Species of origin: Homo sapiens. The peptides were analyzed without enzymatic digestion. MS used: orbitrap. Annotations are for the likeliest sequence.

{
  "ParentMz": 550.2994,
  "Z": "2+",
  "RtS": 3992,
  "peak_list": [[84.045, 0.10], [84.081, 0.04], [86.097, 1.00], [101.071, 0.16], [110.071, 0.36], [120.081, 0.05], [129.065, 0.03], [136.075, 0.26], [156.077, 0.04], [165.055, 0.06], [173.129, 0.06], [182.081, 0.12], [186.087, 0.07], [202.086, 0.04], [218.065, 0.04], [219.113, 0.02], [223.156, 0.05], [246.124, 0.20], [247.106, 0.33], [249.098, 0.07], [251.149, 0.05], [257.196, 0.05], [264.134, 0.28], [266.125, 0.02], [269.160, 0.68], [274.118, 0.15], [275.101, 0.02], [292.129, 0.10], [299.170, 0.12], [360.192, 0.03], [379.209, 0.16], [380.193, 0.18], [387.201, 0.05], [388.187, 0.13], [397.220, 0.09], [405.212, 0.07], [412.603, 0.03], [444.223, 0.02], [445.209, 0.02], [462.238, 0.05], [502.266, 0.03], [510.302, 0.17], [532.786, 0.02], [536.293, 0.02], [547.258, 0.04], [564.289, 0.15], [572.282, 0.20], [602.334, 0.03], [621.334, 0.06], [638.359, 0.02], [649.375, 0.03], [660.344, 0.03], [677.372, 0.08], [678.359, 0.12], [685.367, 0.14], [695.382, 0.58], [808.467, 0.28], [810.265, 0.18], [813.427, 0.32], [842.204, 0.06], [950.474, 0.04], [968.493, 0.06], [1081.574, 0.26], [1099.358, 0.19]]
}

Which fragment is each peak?
- 84.045: imm. Q-NH3
- 86.097: imm. L/I
- 101.071: a1
- 110.071: imm. H
- 136.075: imm. Y
- 186.087: int GQ
- 251.149: y2-H2O
- 264.134: a2
- 266.125: int QH
- 269.160: y2
- 274.118: b2-H2O
- 275.101: b2-NH3
- 292.129: b2
- 299.170: int LGQ
- 379.209: y3-H2O
- 380.193: y3-NH3
- 387.201: b3-H2O
- 388.187: b3-NH3
- 397.220: y3
- 405.212: b3
- 444.223: b4-H2O
- 445.209: b4-NH3
- 462.238: b4
- 510.302: y4
- 572.282: b5-H2O
- 621.334: y5-NH3
- 638.359: y5
- 678.359: y6-NH3
- 685.367: b6-H2O
- 695.382: y6
- 808.467: y7
- 813.427: b7-H2O
- 950.474: b8-H2O
- 968.493: b8

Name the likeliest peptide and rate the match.
QYLGQIQHI
Confidence: confident, 99%

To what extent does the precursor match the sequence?
Calculation gives m/z 550.2984, hence an error of +1.9 ppm.